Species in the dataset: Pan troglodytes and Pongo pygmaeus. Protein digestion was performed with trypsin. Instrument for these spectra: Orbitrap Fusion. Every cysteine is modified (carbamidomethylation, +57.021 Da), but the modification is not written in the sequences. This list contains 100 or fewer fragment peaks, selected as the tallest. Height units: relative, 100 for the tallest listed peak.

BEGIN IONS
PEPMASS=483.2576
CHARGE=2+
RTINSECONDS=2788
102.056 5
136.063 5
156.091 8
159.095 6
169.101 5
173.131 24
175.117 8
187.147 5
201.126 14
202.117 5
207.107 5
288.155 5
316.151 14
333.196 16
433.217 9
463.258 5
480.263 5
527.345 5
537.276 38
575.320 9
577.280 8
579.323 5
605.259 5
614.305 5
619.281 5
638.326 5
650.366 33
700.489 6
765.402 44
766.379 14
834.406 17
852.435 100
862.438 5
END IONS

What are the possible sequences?
LSDIGFWK, 99%

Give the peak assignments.
- 159.095: W immonium
- 173.131: a2
- 201.126: b2
- 288.155: a3
- 316.151: b3
- 333.196: y2
- 480.263: y3
- 537.276: y4
- 650.366: y5
- 765.402: y6
- 834.406: y7-H2O
- 852.435: y7

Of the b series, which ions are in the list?
b2 and b3.

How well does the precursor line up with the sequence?
Using the theoretical m/z of 483.2582, one obtains an error of -1.2 ppm.

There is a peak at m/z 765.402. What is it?
m/z 765.402 is identified as y6, representing the last 6 residues (DIGFWK), charge 1+.